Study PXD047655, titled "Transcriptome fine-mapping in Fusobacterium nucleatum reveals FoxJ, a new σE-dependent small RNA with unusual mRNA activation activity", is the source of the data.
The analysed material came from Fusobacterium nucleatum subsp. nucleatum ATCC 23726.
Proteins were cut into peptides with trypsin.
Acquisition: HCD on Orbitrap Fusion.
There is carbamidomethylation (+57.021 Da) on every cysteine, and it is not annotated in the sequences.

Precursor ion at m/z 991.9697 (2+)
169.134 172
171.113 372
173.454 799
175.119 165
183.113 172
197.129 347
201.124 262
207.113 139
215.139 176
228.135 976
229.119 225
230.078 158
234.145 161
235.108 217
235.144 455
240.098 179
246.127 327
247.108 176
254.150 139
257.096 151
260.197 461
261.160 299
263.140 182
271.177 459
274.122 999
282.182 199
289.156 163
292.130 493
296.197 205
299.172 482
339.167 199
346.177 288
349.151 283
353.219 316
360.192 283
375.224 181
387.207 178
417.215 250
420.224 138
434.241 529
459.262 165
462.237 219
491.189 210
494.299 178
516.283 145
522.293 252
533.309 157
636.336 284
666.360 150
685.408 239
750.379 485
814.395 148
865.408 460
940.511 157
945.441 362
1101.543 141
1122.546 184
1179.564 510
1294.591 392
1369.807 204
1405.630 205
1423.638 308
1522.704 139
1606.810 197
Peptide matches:
* GLGAYVENGGSIDNNFDIK [highly likely, 90%]
Modifications: none; Molecular formula: C86H131N23O31; Bond coverage: 12 of 18; Source protein: Outer membrane autotransporter barrel domain protein (HMPREF0397_1639, D5REK4); Protein's organism: Fusobacterium nucleatum
Fragment assignments: 260.197 is y2 | 375.224 is y3 | 522.293 is y4 | 636.336 is y5 | 750.379 is y6 | 865.408 is y7 | 1122.546 is y10 | 1179.564 is y11 | 171.113 is b2 | 228.135 is b3 | 299.172 is b4 | 462.237 is b5 | 1405.630 is y13-NH3 | 271.177 is a4 | 434.241 is a5 | 292.130 is GAY internal | 491.189 is DNNF internal